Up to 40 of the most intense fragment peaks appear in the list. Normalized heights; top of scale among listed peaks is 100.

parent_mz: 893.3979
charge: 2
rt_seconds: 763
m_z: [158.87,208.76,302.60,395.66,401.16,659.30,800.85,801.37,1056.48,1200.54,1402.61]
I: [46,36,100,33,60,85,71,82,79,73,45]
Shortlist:
- GGAPTSDSGPGDKPAATGGDA (high, 90%)
Modifications: none | Backbone bonds with an ion: 5 of 20 | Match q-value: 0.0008 | From protein: Uncharacterized protein (ASPBRDRAFT_256920, A0A1L9V2R8) | Organism: Aspergillus brasiliensis | Observed mass: 1784.781 Da | Order taken from the database: G1-A3, P4-T5, S6-D7, S8-G9, P10-K13, P14-A21
Fragment ions: y8 = 659.30 | y12 = 1056.48 | y14 = 1200.54 | y18^2 = 800.85 | PTSD internal = 401.16 | y16 = 1402.61

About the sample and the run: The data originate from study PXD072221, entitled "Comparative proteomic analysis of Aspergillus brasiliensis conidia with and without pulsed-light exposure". Taxonomy: Aspergillus brasiliensis CBS 101740. Sample conditions: strain: CBS 101740; material: conidia; treatment: untreated control; dose: 0 J/cm2. Enzyme used for proteolysis: trypsin. MS/MS acquired on Q Exactive HF.